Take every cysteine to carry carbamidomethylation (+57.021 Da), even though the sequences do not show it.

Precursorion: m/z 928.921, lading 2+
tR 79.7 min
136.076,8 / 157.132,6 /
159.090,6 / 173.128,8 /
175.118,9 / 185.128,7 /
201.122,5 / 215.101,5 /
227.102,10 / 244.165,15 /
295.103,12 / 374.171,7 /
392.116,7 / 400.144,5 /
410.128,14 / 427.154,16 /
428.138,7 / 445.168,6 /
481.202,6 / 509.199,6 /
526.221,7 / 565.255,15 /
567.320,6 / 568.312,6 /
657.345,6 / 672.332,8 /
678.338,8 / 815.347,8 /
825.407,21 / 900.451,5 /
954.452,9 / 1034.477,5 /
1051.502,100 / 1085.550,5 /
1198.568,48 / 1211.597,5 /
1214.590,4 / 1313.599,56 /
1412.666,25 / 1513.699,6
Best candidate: DGNGTVDFPEFLGMMAR (prob. 99%)
PTMs: none
Intensity explained: 71%
Cleavages seen: 10 of 16
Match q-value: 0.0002
Source protein: Calmodulin-like protein 3 (CALML3, P27482)
Location: 59-75
Organism: Homo sapiens
Precursor neutral mass: 1855.827 Da
Order not fixed by the main ion series: D1-G4, G13-A16
What each peak is:
136.076,8 ? / 157.132,6 ? /
159.090,6 ? / 173.128,8 internal-TV-CO /
175.118,9 y1 / 185.128,7 ? /
201.122,5 internal-TV / 215.101,5 internal-VD /
227.102,10 internal-PE / 244.165,15 ? /
295.103,12 ? / 374.171,7 internal-FPE /
392.116,7 ? / 400.144,5 ? /
410.128,14 ? / 427.154,16 b5-H2O /
428.138,7 b5-NH3 / 445.168,6 b5 /
481.202,6 ? / 509.199,6 ? /
526.221,7 b6-H2O / 565.255,15 y5 /
567.320,6 ? / 568.312,6 ? /
657.345,6 ? / 672.332,8 ? /
678.338,8 y6 / 815.347,8 ? /
825.407,21 y7 / 900.451,5 ? /
954.452,9 y8 / 1034.477,5 y9-NH3 /
1051.502,100 y9 / 1085.550,5 ? /
1198.568,48 y10 / 1211.597,5 ? /
1214.590,4 ? / 1313.599,56 y11 /
1412.666,25 y12 / 1513.699,6 y13

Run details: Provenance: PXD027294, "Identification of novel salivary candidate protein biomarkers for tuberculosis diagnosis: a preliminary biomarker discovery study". Sample from Homo sapiens. Sample details: material: saliva. Digestion protease: trypsin. Note that the data were acquired on Q Exactive with HCD fragmentation.